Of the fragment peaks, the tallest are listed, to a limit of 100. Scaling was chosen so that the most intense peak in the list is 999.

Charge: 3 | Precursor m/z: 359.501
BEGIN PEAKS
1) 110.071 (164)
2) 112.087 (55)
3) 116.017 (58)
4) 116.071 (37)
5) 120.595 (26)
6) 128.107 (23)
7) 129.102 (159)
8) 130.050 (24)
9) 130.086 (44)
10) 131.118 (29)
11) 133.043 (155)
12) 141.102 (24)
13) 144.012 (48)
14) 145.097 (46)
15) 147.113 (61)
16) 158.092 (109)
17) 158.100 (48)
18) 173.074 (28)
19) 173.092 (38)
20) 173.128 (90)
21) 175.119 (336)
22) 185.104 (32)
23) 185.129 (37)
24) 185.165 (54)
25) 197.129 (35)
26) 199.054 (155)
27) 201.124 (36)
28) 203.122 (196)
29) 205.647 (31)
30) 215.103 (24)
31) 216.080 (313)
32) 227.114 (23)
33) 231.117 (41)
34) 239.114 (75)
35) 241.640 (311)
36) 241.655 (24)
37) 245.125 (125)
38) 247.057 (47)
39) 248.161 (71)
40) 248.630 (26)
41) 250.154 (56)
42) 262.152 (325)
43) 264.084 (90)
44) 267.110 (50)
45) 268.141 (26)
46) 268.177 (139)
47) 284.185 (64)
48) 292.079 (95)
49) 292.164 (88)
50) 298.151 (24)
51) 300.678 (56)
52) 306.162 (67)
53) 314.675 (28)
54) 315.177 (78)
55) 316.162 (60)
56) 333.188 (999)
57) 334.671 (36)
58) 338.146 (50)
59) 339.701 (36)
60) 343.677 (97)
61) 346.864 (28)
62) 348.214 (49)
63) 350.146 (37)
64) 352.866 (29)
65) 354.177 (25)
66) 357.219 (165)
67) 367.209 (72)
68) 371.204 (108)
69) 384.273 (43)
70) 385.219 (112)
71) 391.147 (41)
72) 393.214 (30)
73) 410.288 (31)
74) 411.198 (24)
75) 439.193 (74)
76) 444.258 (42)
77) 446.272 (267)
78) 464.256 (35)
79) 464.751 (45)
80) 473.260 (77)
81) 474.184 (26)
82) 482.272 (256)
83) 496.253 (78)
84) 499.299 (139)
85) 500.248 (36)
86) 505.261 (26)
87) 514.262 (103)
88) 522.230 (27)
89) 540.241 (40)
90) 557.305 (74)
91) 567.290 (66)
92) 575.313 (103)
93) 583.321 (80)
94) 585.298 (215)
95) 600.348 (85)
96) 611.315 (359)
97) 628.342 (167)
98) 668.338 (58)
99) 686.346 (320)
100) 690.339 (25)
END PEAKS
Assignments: {"147.113": "y1", "248.161": "y2", "385.219": "y3", "514.262": "y4", "585.298": "y5", "686.346": "y6", "343.677": "y6(2+)", "393.214": "y7(2+)", "292.079": "b2", "391.147": "b3", "129.102": "y1-H2O", "130.086": "y1-NH3", "116.071": "y2-NH3(2+)", "367.209": "y3-H2O", "496.253": "y4-H2O", "248.630": "y4-H2O(2+)", "567.290": "y5-H2O", "668.338": "y6-H2O", "334.671": "y6-H2O(2+)", "474.184": "b4-H2O", "133.043": "a1", "264.084": "a2", "338.146": "internal AEH", "439.193": "internal TAEH", "110.071": "immonium H"}
First choice: C(cam)MVTAEHTK (99%)
Bonds covered: 7 of 8 | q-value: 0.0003 | Measured neutral mass: 1075.481 Da | Residues whose order the peaks leave open: C1-M2
Probable co-eluting peptide: KRVDELASR, 3+, precursor 358.54. Ions: y1 175.119, y2 262.152, y3 333.188, b3 384.273, y4 446.272, b4 499.299, y5 575.313, b5 628.342, y6 690.339

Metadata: The proteins underwent trypsin digestion. Peptides were fragmented with HCD and the spectra were recorded on Orbitrap Exploris 480.